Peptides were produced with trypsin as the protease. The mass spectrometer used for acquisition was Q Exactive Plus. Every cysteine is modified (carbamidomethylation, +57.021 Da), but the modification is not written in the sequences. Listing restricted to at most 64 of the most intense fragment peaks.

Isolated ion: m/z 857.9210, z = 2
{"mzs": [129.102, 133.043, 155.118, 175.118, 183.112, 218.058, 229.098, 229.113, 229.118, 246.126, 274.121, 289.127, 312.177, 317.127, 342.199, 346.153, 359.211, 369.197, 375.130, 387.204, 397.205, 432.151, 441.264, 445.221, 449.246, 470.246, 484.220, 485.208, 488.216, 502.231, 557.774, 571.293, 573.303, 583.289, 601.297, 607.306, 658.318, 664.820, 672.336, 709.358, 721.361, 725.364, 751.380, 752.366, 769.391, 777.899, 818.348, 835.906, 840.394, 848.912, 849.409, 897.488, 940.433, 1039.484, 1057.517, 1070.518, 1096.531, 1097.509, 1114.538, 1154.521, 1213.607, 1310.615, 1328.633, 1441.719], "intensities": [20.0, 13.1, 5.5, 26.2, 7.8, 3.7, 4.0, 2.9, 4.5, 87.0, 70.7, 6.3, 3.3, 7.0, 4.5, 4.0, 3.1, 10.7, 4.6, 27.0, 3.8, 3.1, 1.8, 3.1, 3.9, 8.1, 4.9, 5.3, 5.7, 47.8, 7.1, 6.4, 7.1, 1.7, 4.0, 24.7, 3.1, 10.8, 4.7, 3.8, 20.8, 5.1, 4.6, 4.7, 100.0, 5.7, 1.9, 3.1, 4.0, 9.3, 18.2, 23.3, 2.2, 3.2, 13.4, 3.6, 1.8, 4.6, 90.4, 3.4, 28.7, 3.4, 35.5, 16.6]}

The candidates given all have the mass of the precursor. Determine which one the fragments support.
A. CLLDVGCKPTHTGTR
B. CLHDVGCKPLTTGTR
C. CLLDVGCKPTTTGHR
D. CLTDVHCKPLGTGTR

Answer C: CLLDVGCKPTTTGHR.

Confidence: 99%
Interpreted peaks:
- 133.043: a1
- 175.118: y1
- 218.058: internal GC
- 229.118: internal LD
- 246.126: a2
- 274.121: b2
- 312.177: y2
- 317.127: internal VGC
- 342.199: internal LLD
- 346.153: internal GCK
- 359.211: a3
- 369.197: y3
- 387.204: b3
- 432.151: internal DVGC
- 445.221: internal VGCK
- 449.246: y8 2+
- 470.246: y4
- 484.220: b4-H2O
- 502.231: b4
- 557.774: y10 2+
- 571.293: y5
- 573.303: a5
- 583.289: b5-H2O
- 601.297: b5
- 607.306: y11 2+
- 658.318: b6
- 664.820: y12 2+
- 672.336: y6
- 721.361: y13 2+
- 751.380: y7-H2O
- 752.366: y7-NH3
- 769.391: y7
- 777.899: y14 2+
- 818.348: b7
- 848.912: p-H2O 2+
- 849.409: p-NH3 2+
- 897.488: y8
- 1057.517: y9
- 1096.531: y10-H2O
- 1097.509: y10-NH3
- 1114.538: y10
- 1213.607: y11
- 1310.615: y12-H2O
- 1328.633: y12
- 1441.719: y13